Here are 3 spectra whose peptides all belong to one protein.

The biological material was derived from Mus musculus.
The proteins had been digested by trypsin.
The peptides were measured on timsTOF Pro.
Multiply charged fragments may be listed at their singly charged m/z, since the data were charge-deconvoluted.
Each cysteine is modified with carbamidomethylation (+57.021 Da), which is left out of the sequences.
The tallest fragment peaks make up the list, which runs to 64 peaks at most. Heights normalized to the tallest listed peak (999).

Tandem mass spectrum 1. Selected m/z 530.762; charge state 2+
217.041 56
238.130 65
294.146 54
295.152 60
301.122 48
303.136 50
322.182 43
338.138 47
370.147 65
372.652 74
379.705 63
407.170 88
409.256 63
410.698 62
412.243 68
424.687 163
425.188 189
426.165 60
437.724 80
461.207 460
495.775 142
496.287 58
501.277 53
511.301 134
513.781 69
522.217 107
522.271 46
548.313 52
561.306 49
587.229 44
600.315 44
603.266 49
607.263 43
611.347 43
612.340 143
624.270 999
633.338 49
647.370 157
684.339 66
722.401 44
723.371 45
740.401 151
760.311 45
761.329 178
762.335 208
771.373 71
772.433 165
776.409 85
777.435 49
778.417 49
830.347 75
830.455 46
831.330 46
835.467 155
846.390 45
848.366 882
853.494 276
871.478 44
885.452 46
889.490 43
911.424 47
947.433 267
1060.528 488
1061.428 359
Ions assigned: 372.652 = y(6)-NH3++, 424.687 = y(7)++, 461.207 = y(4), 600.315 = b(5), 624.270 = y(5), 761.329 = y(6), 771.373 = b(7), 830.347 = y(7)-H2O, 831.330 = y(7)-NH3, 848.366 = y(7), 947.433 = y(8)
Sequence: LVSHYGNDR, probability 99%

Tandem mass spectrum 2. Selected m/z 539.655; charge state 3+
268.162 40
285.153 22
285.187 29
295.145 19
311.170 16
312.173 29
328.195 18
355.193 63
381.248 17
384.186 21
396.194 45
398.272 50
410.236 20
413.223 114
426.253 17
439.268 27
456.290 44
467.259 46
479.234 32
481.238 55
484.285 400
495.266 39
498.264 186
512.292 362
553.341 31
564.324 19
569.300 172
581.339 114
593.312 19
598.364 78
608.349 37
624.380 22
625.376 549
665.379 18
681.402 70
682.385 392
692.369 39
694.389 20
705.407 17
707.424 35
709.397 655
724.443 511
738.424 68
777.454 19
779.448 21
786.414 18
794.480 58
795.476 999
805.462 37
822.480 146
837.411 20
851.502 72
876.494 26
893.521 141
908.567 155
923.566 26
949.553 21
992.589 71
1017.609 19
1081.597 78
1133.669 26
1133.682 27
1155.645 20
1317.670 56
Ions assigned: 285.153 = int(QGV), 311.170 = b(3)-NH3, 312.173 = y(2), 328.195 = b(3), 396.194 = y(3)-NH3, 410.236 = int(PQIA), 413.223 = y(3), 456.290 = a(5), 467.259 = b(5)-NH3, 484.285 = b(5), 495.266 = y(4)-NH3, 512.292 = y(4), 553.341 = b(11)++, 581.339 = b(6), 608.349 = y(5)-NH3, 625.376 = y(5), 681.402 = a(7), 692.369 = b(7)-NH3, 707.424 = y(6)-NH3, 709.397 = b(7), 724.443 = y(6), 794.480 = a(8), 795.476 = y(7), 805.462 = b(8)-NH3, 822.480 = b(8), 876.494 = b(9)-NH3, 893.521 = b(9), 908.567 = y(8), 992.589 = b(10), 1133.682 = y(10)
Sequence: KAQGVPQIAVLVTHR, probability 99%

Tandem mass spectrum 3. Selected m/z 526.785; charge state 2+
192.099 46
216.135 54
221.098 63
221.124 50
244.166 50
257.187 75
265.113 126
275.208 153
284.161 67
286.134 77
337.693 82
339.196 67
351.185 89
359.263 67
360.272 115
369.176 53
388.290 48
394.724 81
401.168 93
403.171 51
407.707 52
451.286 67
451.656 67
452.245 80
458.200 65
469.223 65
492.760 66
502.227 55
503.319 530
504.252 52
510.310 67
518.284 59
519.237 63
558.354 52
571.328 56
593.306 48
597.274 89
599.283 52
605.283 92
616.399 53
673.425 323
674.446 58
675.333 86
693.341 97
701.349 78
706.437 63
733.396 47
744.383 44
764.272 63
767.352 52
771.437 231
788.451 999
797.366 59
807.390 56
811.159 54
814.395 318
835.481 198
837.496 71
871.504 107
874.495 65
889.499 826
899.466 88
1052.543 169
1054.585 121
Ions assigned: 275.208 = y(2), 388.290 = y(3), 394.724 = y(7)++, 401.168 = int(DGID), 503.319 = y(4), 616.399 = y(5), 673.425 = y(6), 788.451 = y(7), 889.499 = y(8)
Sequence: YTDGIDLKK, probability 99%

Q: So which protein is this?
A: Collagen alpha-5(VI) chain (Col6a5, A6H584).